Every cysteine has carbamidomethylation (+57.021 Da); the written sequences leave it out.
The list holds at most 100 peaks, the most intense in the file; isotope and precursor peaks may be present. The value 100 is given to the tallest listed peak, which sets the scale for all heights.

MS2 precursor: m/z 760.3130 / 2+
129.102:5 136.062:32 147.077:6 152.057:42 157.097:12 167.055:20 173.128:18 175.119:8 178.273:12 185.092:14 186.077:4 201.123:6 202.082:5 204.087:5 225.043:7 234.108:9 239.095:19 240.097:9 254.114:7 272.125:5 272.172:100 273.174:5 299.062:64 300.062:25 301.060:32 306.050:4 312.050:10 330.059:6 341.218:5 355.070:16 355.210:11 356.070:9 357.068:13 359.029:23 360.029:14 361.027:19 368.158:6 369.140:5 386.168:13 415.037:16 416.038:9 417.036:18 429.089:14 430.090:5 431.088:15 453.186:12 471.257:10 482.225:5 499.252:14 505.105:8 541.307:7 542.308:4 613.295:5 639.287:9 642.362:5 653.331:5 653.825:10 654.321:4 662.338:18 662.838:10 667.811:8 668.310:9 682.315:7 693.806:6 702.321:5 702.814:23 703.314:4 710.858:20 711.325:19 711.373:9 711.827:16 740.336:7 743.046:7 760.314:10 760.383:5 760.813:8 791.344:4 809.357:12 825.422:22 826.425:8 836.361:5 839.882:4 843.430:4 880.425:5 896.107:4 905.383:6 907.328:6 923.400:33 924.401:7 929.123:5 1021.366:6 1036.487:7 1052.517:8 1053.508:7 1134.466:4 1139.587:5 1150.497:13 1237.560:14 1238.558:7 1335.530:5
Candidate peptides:
1. SPSNLNS[Phospho]TSVT[Phospho]PR: 0.98
Formula: C55H96N18O28P2
Precursor mass error: -0.1 ppm
Share of listed intensity explained: 37%
Measured neutral mass: 1518.611 Da
Peak labels:
- a2, 157.097
- y1, 175.119
- b2, 185.092
- b3-H2O, 254.114
- b3, 272.125
- y2, 272.172
- y2 isotope, 273.174
- y3-H3PO4, 355.210
- b4-H2O, 368.158
- b4-NH3, 369.140
- b4, 386.168
- y3, 453.186
- a5, 471.257
- b5-NH3, 482.225
- b5, 499.252
- y5-H3PO4, 541.307
- y5-H3PO4 isotope, 542.308
- b6, 613.295
- y5, 639.287
- y6-H3PO4, 642.362
- y12-H3PO4++, 667.811
- y12-H3PO4++ isotope, 668.310
- b7-H3PO4, 682.315
- p-H3PO4++, 711.325
- p-H3PO4++ isotope, 711.827
- y6, 740.336
- p++, 760.314
- p++ isotope, 760.813
- y7-H3PO4, 809.357
- y7, 907.328
- y8-H3PO4, 923.400
- y8-H3PO4 isotope, 924.401
- y9-H3PO4, 1036.487
- y9, 1134.466
- y11-H3PO4, 1237.560
- y11-H3PO4 isotope, 1238.558
- y11, 1335.530

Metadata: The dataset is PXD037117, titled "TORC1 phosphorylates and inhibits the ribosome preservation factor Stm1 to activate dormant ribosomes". The study covers Saccharomyces cerevisiae and Homo sapiens. Experimental condition: extract: phosphopeptides (Fe(III)-IMAC enrichment). The mass spectrometer was Orbitrap Fusion Lumos.